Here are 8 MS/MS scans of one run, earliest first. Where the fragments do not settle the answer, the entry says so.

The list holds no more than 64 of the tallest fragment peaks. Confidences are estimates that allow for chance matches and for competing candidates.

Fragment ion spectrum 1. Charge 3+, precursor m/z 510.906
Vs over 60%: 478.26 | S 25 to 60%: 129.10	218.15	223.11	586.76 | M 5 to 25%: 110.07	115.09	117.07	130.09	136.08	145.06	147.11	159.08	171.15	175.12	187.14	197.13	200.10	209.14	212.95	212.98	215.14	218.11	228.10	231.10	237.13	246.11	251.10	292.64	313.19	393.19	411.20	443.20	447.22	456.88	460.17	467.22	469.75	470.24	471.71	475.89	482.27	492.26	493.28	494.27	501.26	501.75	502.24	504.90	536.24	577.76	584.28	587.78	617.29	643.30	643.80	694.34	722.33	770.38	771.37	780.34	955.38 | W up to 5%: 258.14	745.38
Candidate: SGTLTEDDKHNN[Deamidated]AK 60%; or SGTLTEDDKHN[Deamidated]NAK 35%
Positional isomers that this scan does not fully resolve.
Ions assigned (top candidate): imm(H) = 110.07; a2 = 117.07; y1-H2O = 129.10; y1-NH3 = 130.09; b2 = 145.06; y1 = 147.11; a3 = 218.11; y2 = 218.15; b3-H2O = 228.10; b3 = 246.11; y5 2+ = 292.64; y4 = 447.22; y8 2+ = 471.71; precursor-H2O 3+ = 504.90; y9 2+ = 536.24; y10-H2O 2+ = 577.76; y5 = 584.28; y10 2+ = 586.76; y11 2+ = 643.30; y13 2+ = 722.33

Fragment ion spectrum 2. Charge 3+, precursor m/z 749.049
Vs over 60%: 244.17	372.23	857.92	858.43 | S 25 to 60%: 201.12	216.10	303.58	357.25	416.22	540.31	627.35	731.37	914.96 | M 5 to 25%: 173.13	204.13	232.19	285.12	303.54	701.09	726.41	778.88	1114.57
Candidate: LSSQISAGEEKWNSVSPAPAGK selected as M+2 90%
Ions assigned: a2 = 173.13; b2 = 201.12; y2 = 204.13; internal SQ = 216.10; y4 = 372.23; b4 = 416.22; y6 = 540.31; y7 = 627.35; y8 = 726.41; y15 2+ = 778.88; y17 2+ = 857.92; y17 2+ M+1 = 858.43

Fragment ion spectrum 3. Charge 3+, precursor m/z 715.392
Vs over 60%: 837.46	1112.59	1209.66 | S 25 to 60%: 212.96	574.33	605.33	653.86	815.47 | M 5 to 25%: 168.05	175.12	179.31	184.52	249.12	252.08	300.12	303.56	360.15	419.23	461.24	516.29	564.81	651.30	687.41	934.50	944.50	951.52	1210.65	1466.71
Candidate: LQTRPSPGPPPAEQLLSQAR selected as M+1 99%
Ions assigned: y1 = 175.12; b8 2+ = 419.23; y4 = 461.24; b10 2+ = 516.29; b11 2+ = 564.81; y5 = 574.33; y11 2+ = 605.33; y12 2+ = 653.86; y6 = 687.41; y7 = 815.47; b8 = 837.46; b9 = 934.50; y8 = 944.50; y18 2+ = 951.52; y10 = 1112.59; y11 = 1209.66

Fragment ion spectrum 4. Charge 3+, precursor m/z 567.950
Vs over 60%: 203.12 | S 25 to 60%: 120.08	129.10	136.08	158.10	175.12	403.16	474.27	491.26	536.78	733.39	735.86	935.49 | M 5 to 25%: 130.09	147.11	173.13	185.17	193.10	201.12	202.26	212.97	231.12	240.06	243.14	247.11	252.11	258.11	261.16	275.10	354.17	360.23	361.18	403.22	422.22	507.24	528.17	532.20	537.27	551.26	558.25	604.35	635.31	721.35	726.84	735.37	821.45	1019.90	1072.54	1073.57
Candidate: MVFSYHNSFLIADR selected as M+2 99%
Ions assigned: imm(F) = 120.08; imm(Y) = 136.08; y1 = 175.12; a2 = 203.12; b2 = 231.12; internal HN = 252.11; internal FL = 261.16; y3 = 361.18; y4 = 474.27; y9 2+ = 536.78; y12 2+ = 735.37; y12 2+ M+1 = 735.86; y7 = 821.45; y8 = 935.49; y9 = 1072.54

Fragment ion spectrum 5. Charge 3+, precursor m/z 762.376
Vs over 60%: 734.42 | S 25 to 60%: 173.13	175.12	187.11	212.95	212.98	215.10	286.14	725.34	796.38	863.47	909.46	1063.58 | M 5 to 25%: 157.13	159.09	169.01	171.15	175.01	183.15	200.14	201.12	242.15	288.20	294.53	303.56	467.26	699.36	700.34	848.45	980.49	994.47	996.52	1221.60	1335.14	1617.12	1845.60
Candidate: DVALSSGSAC[Propionamide]TSASLEPSYVLR selected as M+1 90%
Ions assigned: y1 = 175.12; a2 = 187.11; b2 = 215.10; b3 = 286.14; y2 = 288.20; y6 = 734.42; y7 = 863.47; y9 = 1063.58

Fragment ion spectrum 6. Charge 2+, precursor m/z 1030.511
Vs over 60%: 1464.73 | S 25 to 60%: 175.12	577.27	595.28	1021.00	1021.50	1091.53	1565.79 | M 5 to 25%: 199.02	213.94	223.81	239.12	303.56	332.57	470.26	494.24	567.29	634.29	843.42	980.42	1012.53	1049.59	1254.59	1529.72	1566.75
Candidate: GLGEHTPLYPMLFGGGQER selected as M+1 90%
Ions assigned: y1 = 175.12; internal HT = 239.12; b5 = 494.24; a6 = 567.29; b6-H2O = 577.27; b6 = 595.28; y15-NH3 2+ = 843.42; precursor-H2O 2+ = 1021.00; precursor-NH3 2+ = 1021.50; y10 = 1091.53; y11 = 1254.59; y13 = 1464.73; y14 = 1565.79

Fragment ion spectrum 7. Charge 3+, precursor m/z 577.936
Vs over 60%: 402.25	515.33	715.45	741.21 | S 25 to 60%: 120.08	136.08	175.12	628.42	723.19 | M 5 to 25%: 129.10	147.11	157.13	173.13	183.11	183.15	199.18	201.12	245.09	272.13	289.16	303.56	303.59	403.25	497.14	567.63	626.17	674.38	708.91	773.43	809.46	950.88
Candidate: M[Oxidation]PC[Trioxidation]TEDYLSLILNR 85%; or other 15%
Ions assigned: imm(Y) = 136.08; internal LS-CO = 173.13; y1 = 175.12; internal LS-H2O = 183.11; internal LS = 201.12; b2 = 245.09; y2-NH3 = 272.13; y2 = 289.16; y3 = 402.25; b4 = 497.14; y4 = 515.33; b5 = 626.17; y5 = 628.42; y6 = 715.45; b6-H2O = 723.19; b6 = 741.21

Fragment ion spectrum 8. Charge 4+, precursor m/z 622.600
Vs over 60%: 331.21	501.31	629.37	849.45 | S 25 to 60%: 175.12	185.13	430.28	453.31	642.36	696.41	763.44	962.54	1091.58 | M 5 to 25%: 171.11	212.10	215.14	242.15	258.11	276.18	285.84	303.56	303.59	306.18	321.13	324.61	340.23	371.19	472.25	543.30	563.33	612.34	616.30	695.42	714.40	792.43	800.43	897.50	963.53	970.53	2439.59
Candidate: SGLPNFLAVALALQELGYQAVGVR selected as M+1 99%
Ions assigned: internal GL = 171.11; y1 = 175.12; internal LA = 185.13; internal PN = 212.10; internal LQ = 242.15; internal QE = 258.11; y3 = 331.21; internal LQE = 371.19; y4 = 430.28; internal LPNF = 472.25; y5 = 501.31; y6-NH3 = 612.34; b6 = 616.30; y6 = 629.37; internal PNFLAV = 642.36; y7 = 792.43; b8 = 800.43; y8 = 849.45; y9 = 962.54; b10 = 970.53; y10 = 1091.58

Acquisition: Organism(s): Bos taurus. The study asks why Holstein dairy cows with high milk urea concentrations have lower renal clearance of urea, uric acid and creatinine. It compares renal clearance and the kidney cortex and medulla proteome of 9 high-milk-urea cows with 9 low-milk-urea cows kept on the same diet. Experimental condition: strain: German Holstein; material: kidney cortex and medulla; medium: total mixed ration, 15% crude protein. The protease here was trypsin. Analysis was carried out on Q Exactive HF.